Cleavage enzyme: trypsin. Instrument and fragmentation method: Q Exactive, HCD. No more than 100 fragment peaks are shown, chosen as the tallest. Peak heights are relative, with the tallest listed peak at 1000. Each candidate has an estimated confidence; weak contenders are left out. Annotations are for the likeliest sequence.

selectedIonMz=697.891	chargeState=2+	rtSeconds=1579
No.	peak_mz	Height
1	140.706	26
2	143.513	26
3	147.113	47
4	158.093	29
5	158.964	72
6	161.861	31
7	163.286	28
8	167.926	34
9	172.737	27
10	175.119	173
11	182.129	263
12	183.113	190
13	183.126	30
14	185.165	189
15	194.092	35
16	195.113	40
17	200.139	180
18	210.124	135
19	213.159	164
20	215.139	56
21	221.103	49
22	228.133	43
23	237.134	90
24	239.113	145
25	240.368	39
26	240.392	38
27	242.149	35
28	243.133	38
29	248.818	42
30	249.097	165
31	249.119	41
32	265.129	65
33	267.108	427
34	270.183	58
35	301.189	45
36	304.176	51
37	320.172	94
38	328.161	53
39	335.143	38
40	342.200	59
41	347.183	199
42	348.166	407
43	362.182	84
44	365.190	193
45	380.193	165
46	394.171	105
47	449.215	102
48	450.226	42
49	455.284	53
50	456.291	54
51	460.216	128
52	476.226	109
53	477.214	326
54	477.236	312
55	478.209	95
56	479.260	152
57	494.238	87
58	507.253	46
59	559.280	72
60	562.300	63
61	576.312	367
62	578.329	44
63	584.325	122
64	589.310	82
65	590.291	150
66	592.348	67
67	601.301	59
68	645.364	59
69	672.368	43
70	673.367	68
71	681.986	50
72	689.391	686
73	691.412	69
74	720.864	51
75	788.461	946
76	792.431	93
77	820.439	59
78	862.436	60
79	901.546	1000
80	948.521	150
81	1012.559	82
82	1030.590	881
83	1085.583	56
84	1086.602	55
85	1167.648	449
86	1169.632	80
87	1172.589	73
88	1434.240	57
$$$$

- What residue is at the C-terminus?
  Arginine, written R.

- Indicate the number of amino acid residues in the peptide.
  It contains 13 residues.

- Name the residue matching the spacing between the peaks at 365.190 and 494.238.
  A residue mass of 129.043, that of glutamate (E), matches the observed gap of 129.048.

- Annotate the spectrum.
    175.119 y1 +R
  477.236 y5
  576.312 y6 +V
  689.391 y7 +L
  788.461 y8 +V
  901.546 y9 +I
  1030.590 y10 +E
  1167.648 y11 +H
  584.325 y11(2+)
  228.133 b2 +QV
  365.190 b3 +H
  494.238 b4 +E
  158.093 y1-NH3
  460.216 y5-NH3
  559.280 y6-NH3
  672.368 y7-NH3
  1012.559 y10-H2O
  210.124 b2-H2O
  347.183 b3-H2O
  348.166 b3-NH3
  476.226 b4-H2O
  477.214 b4-NH3
  589.310 b5-H2O
  590.291 b5-NH3
  200.139 a2
  185.165 internal IV-CO
  213.159 internal IV
  215.139 internal EI-CO
  237.134 internal VH
  239.113 internal HE-CO
  243.133 internal EI
  249.097 internal HE-H2O
  267.108 internal HE
  270.183 internal LVG
  342.200 internal EIV
  362.182 internal HEI-H2O
  380.193 internal HEI
  455.284 internal EIVL
  479.260 internal VHEI

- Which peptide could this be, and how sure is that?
  QVHEIVLVGGSTR (0.99)

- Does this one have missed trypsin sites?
  Zero missed sites.

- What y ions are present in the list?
  y1, y5, y6, y7, y8, y9, y10 and y11.